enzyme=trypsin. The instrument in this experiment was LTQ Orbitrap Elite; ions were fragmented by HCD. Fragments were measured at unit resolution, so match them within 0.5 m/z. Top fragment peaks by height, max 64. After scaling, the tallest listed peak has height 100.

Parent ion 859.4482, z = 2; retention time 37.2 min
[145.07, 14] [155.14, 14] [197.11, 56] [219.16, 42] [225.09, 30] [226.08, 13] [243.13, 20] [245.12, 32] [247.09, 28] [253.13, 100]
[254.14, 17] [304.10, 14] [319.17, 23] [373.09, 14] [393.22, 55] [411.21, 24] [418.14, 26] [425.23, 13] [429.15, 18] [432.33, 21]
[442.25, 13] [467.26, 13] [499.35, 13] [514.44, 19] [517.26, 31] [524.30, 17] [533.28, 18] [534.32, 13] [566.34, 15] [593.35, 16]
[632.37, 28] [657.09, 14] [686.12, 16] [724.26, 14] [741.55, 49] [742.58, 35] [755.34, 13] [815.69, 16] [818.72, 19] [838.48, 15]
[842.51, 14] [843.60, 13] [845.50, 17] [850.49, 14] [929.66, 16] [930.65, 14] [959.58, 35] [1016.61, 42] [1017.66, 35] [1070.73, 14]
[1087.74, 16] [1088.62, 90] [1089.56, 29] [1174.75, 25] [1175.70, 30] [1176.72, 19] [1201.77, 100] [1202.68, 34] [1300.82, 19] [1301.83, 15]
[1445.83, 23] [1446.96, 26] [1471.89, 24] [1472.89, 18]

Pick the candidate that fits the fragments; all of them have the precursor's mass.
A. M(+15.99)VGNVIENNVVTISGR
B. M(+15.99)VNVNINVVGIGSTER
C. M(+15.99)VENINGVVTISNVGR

Choice A, M(+15.99)VGNVIENNVVTISGR.

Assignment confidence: very strong
Fragment annotation: 219.16 a2, 247.09 b2, 304.10 b3, 319.17 y3, 418.14 b4, 432.33 y4, 499.35 b5-H2O, 517.26 b5, 533.28 y5, 632.37 y6, 845.50 y8, 850.49 p-H2O²⁺, 959.58 y9, 1088.62 y10, 1089.56 y10 iso1, 1201.77 y11, 1202.68 y11 iso1, 1300.82 y12, 1301.83 y12 iso1, 1471.89 y14, 1472.89 y14 iso1